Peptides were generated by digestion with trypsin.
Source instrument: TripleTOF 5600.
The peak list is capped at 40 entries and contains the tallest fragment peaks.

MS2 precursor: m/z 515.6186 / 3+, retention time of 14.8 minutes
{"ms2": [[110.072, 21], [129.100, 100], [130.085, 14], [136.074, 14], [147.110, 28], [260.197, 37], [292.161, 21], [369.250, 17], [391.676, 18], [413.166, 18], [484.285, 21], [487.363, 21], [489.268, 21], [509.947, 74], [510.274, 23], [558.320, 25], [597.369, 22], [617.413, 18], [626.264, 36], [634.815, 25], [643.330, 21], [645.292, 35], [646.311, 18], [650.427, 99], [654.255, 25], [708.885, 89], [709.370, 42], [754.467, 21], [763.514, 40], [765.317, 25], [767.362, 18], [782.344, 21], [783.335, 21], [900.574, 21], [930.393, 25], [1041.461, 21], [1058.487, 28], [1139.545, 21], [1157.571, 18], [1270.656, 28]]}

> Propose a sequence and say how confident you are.
KDADSQHIYKVLK
Estimated confidence: 0.99

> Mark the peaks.
147.110 = y1, 260.197 = y2, 487.363 = y4, 650.427 = y5, 763.514 = y6, 900.574 = y7, 708.885 = y12++, 645.292 = b6, 782.344 = b7, 391.676 = b7++, 1058.487 = b9, 643.330 = b11++, 130.085 = y1-NH3, 413.166 = b4-NH3, 765.317 = b7-NH3, 1041.461 = b9-NH3, 634.815 = b11-NH3++, 509.947 = parent-NH3+++, 110.072 = immonium H, 136.074 = immonium Y

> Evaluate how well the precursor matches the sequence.
The theoretical value, m/z 515.6192, yields a relative error of -1.2 ppm.

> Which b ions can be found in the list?
b6, b7, b9 and b11.